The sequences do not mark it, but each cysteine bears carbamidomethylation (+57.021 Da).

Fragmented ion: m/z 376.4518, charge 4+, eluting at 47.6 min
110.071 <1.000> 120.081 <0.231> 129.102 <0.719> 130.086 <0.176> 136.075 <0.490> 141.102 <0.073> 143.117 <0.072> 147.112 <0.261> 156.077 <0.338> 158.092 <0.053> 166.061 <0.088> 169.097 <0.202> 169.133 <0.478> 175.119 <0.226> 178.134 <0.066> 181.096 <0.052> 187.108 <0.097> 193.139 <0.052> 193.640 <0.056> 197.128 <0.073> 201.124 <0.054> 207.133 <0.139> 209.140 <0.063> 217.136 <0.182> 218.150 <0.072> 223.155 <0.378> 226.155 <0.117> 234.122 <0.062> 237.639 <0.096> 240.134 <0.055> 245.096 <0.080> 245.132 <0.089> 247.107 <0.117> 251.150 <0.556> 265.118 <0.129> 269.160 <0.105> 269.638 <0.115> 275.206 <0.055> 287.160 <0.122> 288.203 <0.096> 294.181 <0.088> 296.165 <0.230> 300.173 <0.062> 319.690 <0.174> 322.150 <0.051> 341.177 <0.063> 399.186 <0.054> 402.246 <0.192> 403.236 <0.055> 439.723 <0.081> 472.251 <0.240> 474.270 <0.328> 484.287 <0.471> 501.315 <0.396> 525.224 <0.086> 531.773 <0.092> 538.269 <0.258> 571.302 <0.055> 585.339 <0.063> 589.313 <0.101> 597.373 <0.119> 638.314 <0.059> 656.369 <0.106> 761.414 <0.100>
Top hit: LMPVSDVNDKEKK, 90%
Modifications: none; Chemical formula: C64H111N17O22S; Calculated monoisotopic mass: 1501.7810 Da; Explained intensity: 15%; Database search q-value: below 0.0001; Taxon: Mus musculus; Precursor neutral mass: 1501.778 Da; Residues the ladder does not order: L1-M2, P3-V4, S5-V7, N8-E11
Fragment ions: 147.11 -> y1 +K, 275.21 -> y2 +K, 761.41 -> y6, 531.77 -> y9 2+ +SDV, 245.13 -> b2 +LM, 129.10 -> y1-H2O, 130.09 -> y1-NH3, 217.14 -> a2

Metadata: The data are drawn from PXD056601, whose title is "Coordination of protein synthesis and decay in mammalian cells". Sample species: Mus musculus. Peptides were generated by digestion with trypsin. Data were collected with HCD fragmentation on Orbitrap Exploris 480.